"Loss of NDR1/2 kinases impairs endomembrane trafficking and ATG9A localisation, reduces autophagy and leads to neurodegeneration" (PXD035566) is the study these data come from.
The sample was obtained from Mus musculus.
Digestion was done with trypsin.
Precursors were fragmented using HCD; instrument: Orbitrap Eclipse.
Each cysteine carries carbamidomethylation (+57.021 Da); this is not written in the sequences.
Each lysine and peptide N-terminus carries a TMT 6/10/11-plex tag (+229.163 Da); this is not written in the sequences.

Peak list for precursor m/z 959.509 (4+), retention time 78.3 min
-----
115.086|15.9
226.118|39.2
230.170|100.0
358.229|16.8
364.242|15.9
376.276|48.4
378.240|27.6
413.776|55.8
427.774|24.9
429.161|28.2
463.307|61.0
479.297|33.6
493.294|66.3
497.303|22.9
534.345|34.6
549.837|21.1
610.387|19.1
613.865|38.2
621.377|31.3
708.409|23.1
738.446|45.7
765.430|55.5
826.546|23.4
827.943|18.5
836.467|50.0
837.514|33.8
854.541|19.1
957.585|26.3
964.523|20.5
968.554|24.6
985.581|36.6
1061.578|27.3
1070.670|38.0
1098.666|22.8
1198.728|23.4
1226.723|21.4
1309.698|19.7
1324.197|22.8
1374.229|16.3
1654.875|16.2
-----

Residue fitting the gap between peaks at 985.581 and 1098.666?
The residue mass of leucine or isoleucine (L/I) is 113.084, which matches the gap of 113.085.

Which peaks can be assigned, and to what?
230.170 = intact tag; 493.294 = b6++; 463.307 = y2+; 765.430 = y6+; 836.467 = y7+; 376.276 = y1+; 738.446 = b4-NH3+; 226.118 = int(QP); 613.865 = b8++; 1070.670 = a7+; 985.581 = b6+; 534.345 = y3+; 837.514 = b5-NH3+; 621.377 = y4+; 429.161 = int(PSED); 378.240 = b4++; 1061.578 = y9+; 957.585 = a6+; 427.774 = b5++; 968.554 = b6-NH3+; 1198.728 = a8+; 826.546 = a5+; 708.409 = y5+; 497.303 = b2-NH3+; 1098.666 = b7+; 1226.723 = b8+; 549.837 = b7++; 964.523 = y8+; 854.541 = b5+; 610.387 = b3-NH3+; 827.943 = b12++; 358.229 = b1+; 1654.875 = b12+

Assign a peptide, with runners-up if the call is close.
QRLQVMIQPSEDIVRPENGPEQPQAGSSASK (99%)

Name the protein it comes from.
Sodium- and chloride-dependent GABA transporter 1 (Slc6a1, P31648), residues 565 to 595.

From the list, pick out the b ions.
b1, b4, b5, b6, b7, b8 and b12.

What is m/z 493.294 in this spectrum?
The peak at m/z 493.294 is assigned to b6++, which represents the first 6 residues (QRLQVM), charge 2+.